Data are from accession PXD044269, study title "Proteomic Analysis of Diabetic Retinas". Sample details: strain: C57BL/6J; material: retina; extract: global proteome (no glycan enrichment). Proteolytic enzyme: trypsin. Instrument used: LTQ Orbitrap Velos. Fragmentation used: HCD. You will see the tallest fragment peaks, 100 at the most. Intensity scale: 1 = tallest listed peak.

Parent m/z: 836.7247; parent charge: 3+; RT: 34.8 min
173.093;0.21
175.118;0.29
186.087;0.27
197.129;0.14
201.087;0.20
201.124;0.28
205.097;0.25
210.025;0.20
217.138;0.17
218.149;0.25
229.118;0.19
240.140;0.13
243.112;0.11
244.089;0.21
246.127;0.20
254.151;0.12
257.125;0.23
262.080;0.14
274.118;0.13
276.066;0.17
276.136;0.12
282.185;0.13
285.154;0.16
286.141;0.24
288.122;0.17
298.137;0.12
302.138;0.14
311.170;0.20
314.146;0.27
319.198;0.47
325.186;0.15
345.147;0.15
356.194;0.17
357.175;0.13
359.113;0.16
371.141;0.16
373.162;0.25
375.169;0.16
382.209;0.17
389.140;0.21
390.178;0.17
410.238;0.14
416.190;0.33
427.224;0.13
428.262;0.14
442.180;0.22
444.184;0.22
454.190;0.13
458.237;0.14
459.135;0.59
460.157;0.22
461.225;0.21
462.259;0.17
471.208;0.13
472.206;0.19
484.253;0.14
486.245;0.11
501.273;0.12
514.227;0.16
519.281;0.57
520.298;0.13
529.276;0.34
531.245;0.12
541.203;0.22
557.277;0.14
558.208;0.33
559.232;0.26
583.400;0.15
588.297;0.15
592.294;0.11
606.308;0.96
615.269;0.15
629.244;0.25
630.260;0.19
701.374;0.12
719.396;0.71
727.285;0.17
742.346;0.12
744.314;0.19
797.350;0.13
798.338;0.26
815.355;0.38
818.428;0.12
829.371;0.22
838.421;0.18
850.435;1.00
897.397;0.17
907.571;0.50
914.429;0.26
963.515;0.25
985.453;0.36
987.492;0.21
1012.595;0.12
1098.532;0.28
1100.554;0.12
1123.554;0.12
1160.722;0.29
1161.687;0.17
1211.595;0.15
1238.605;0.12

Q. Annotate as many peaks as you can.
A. 218.149 is y2 +AK | 319.198 is y3 +T | 462.259 is y4 +E[Methyl] | 519.281 is y5 +G | 606.308 is y6 +S | 719.396 is y7 +L | 850.435 is y8 +M | 963.515 is y9 +I | 1123.554 is y10 +C[Carbamidomethyl] | 201.087 is b2 +AE | 559.232 is b6 | 744.314 is b8 +AN | 815.355 is b9 +A | 914.429 is b10 +V | 201.124 is y2-17 | 501.273 is y5-18 | 588.297 is y6-18 | 701.374 is y7-18 | 838.421 is y16-18^2+ | 727.285 is b8-17 | 797.350 is b9-18 | 798.338 is b9-17 | 897.397 is b10-17 | 173.093 is a2 | 531.245 is a6 | 257.125 is int. ANA | 285.154 is int. VAN | 286.141 is int. DVA | 288.122 is int. SGE[Methyl] | 356.194 is int. VANA | 357.175 is int. LDGA

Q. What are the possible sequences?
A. AEGSDVANAVLDGADC[Carbamidomethyl]IMLSGE[Methyl]TAK
Match confidence: good, 90%